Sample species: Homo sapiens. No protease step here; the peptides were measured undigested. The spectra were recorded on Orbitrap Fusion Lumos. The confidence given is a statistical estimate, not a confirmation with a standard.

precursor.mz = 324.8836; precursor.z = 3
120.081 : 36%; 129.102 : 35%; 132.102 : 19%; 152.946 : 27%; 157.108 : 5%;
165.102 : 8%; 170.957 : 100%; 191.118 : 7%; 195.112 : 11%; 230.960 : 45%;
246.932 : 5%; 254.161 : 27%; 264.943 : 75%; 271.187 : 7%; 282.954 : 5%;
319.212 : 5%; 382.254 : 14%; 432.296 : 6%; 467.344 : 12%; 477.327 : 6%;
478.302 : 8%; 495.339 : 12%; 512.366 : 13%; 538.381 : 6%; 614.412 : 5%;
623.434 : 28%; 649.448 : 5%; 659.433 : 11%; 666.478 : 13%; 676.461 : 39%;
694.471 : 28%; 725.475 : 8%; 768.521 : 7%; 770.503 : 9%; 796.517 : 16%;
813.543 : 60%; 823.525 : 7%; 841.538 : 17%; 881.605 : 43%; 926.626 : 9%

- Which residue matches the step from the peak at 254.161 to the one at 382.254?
  Subtraction gives 128.093, which matches the residue mass of lysine (K) (128.095).

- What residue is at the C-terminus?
  That is leucine or isoleucine (L/I).

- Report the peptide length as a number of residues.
  Residue count: 8.

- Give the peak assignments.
  F immonium = 120.081, y1 = 132.102, b2 = 254.161, b3 = 382.254, a4 = 467.344, b4-18 = 477.327, y4 = 478.302, b4 = 495.339, b5 = 623.434, a6 = 666.478, b6-18 = 676.461, b6 = 694.471, a7 = 813.543, b7-18 = 823.525, b7 = 841.538

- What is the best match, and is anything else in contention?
  - RPKLKAFL (firm, 99%)

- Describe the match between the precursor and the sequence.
  The computed m/z is 324.8833; the error is therefore +1.0 ppm.